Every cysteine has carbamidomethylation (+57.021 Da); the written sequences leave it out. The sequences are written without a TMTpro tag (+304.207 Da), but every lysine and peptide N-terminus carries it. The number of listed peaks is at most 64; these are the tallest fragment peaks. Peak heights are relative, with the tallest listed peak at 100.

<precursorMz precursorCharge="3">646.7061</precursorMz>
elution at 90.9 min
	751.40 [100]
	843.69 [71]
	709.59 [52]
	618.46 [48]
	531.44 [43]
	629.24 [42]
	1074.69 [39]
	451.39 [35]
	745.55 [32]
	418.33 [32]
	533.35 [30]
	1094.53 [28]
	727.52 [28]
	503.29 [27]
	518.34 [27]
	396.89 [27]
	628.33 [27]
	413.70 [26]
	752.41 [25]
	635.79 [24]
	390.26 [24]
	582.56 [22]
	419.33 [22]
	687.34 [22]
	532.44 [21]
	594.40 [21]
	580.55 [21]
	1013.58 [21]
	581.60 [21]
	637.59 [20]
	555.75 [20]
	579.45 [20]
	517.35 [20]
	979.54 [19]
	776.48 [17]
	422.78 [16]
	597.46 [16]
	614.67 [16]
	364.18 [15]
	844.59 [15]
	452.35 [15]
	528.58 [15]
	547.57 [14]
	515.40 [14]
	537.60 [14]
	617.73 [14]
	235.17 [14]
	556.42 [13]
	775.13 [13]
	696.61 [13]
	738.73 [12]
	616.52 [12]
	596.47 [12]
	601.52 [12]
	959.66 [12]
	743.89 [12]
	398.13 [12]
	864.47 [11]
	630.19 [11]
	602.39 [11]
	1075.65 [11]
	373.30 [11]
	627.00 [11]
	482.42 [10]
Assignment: IILTVDDITFLHPH
Confidence: secure, 99%
Runners-up: -
Molecular formula: C85[13C]7H145N19[15N]2O24
Intensity explained: 43%
Backbone bonds with an ion: 10 of 13
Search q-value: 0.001
From protein: Retinal guanylyl cyclase 1 (GUCY2D, Q02846)
Residues: 503-516
Protein's organism: Homo sapiens
Termini: one end was not made by the enzyme
Order taken from the database: L3-T4, T9-F10, P13-H14
Fragment ions: y2-H2O (235.17); y3 (390.26); b1 (418.33); y4 (503.29); b2 (531.44); b8++ (594.40); y10++ (597.46); a3 (616.52); b10-H2O++ (709.59); b4-H2O (727.52); b4 (745.55); y6 (751.40); y6 iso1 (752.41); b11++ (775.13); b12++ (843.69); y7 (864.47); b6 (959.66); y8 (979.54); b7 (1074.69); b7 iso1 (1075.65); y9 (1094.53)

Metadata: Sample origin: Homo sapiens. Enzyme: trypsin. Spectra were recorded on Orbitrap Eclipse using CID fragmentation. Fragment m/z values are accurate only to about 0.5.